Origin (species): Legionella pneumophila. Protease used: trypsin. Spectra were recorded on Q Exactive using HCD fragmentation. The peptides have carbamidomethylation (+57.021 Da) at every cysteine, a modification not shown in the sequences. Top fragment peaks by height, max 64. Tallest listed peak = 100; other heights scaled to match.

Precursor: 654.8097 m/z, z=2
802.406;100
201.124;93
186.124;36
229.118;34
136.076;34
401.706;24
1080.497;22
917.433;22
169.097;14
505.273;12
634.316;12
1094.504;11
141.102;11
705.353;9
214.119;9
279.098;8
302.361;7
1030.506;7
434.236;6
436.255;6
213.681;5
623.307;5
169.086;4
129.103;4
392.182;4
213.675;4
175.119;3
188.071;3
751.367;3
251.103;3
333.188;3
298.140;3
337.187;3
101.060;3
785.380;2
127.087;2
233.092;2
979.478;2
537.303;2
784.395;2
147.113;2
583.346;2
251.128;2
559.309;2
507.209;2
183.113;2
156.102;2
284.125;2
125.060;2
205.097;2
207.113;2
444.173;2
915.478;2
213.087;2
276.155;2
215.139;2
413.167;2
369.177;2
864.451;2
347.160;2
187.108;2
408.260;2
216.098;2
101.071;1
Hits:
#1 DIYDPAEATASR: almost certain, 99%
PTMs: none
Theoretical neutral mass: 1307.5994 Da
Precursor mass error: +4.2 ppm
Backbone bonds with an ion: 9 of 11
Order not fixed by the main ion series: D1-I2, A10-S11
Annotation:
imm(Y): 136.076
int(PA-CO): 141.102
int(PA): 169.097
y1: 175.119
a2: 201.124
int(DP): 213.087
b2: 229.118
int(YD-CO): 251.103
int(YD): 279.098
int(DPA): 284.125
int(PAE): 298.140
y3: 333.188
int(PAEA): 369.177
b3: 392.182
y8++: 401.706
int(DPAE): 413.167
y4: 434.236
y5: 505.273
b4: 507.209
y6: 634.316
y7: 705.353
y8-H2O: 784.395
y8-NH3: 785.380
y8: 802.406
y9: 917.433
y10: 1080.497